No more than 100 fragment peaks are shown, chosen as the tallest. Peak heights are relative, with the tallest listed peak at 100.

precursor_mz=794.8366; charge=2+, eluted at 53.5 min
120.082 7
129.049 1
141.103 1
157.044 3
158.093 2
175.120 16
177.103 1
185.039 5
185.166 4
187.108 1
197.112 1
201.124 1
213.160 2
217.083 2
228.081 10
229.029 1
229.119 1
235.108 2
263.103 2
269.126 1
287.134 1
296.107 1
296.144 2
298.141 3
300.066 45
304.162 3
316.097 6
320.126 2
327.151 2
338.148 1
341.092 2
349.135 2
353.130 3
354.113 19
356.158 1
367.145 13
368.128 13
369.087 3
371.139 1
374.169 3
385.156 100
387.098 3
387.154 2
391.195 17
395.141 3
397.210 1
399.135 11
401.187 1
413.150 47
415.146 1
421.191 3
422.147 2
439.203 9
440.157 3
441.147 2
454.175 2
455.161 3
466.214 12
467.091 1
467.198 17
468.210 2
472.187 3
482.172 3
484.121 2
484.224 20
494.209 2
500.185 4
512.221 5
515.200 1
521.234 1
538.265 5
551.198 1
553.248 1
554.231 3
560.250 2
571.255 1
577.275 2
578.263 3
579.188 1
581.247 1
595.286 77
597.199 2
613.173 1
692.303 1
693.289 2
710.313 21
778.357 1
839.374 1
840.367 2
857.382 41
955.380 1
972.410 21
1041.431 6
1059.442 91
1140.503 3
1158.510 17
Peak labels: immonium F (120.08), y1-NH3 (158.09), y1 (175.12), int(LV-CO) (185.17), int(VS) (187.11), int(DL-CO) (201.12), int(LV) (213.16), int(SE) (217.08), int(DL) (229.12), int(FS) (235.11), int(DF) (263.10), y2-NH3 (287.13), b2-H2O (300.07), y2 (304.16), int(FDG) (320.13), y3-NH3 (374.17), y3 (391.20), b3-H2O (413.15), b4-H2O (512.22), y4-NH3 (521.23), y4 (538.27), y5-H2O (577.28), y5-NH3 (578.26), y5 (595.29), y6-H2O (692.30), y6-NH3 (693.29), y6 (710.31), y7-H2O (839.37), y7 (857.38), y8-NH3 (955.38), y8 (972.41), y9-H2O (1041.43), y9 (1059.44), y10-H2O (1140.50), y10 (1158.51)
Peptide call: [Acetyl]-C[Carbamidomethyl]DLVSDFDGFSER
Estimated probability: 0.99
Competing matches: none close
Chemical formula: C67H97N17O26S | Mass error: +4.7 ppm | Protein: Adenylosuccinate synthetase isozyme 2 (ADSS2, P30520) | Position in protein: 182-194 | Species: Homo sapiens | Precursor neutral mass: 1587.659 Da | Order not shown by the fragments: C1-L3

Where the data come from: Sample organism: Homo sapiens. Acquired with HCD fragmentation.